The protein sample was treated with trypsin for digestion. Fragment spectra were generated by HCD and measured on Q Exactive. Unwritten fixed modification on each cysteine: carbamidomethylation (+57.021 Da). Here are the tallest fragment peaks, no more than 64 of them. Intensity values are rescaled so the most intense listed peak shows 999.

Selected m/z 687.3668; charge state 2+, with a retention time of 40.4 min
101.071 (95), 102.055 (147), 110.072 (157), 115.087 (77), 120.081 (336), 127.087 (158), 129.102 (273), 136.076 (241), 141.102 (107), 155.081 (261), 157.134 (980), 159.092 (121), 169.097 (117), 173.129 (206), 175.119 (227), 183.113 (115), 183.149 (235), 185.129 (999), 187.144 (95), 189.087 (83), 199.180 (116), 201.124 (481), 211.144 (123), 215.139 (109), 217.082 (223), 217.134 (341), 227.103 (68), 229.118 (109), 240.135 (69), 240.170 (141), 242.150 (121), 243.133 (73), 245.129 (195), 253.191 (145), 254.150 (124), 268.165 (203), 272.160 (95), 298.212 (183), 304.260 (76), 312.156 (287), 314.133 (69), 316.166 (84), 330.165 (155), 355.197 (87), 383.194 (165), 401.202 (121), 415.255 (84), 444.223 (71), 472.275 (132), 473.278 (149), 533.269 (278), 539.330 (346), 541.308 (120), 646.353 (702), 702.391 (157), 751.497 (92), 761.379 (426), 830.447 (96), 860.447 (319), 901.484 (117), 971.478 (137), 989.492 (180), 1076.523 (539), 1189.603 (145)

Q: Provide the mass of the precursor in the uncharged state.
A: M = (m/z − 1.00728) × 2 = 1372.719 Da.

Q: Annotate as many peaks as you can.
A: y5 at 533.269 | y6 at 646.353 | y7 at 761.379 | y8 at 860.447 | y9 at 989.492 | y10 at 1076.523 | y11 at 1189.603 | b2 at 185.129 | b3 at 298.212 | y9-H2O at 971.478 | a2 at 157.134 | AIS-H2O internal at 254.150 | AIS internal at 272.160 | ISE-H2O internal at 312.156 | ISE internal at 330.165 | AISE internal at 401.202 | E immonium at 102.055

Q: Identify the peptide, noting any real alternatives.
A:
* LAISEVDLGRVDS, confident, 99%

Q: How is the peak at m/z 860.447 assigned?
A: At m/z 860.447: y8, corresponding to the last 8 residues (VDLGRVDS), charge 1+.

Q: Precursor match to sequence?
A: Since the calculated m/z is 687.3672, the error works out to -0.6 ppm.

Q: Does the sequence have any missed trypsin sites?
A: missed=1; after R10.